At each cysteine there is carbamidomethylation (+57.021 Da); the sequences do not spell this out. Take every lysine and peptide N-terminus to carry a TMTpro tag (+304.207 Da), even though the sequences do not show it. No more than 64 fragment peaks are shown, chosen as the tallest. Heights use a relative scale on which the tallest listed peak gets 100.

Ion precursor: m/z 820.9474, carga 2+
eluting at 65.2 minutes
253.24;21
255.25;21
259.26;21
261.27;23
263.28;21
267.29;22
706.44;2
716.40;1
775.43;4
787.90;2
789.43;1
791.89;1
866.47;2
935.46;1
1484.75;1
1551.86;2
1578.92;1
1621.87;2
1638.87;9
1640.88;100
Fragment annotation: 706.44: y4, 866.47: y5, 775.43: b5, 935.46: b6, 1640.88: p
Assignment: GIGQDCPTGK
Confidence in the match: 60%
Also possible: none in contention
Neutral mass: 1639.880 Da

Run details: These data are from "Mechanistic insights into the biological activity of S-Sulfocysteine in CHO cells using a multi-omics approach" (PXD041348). The sample was prepared from Cricetulus griseus. Protease: trypsin. Instrument for these spectra: timsTOF Pro.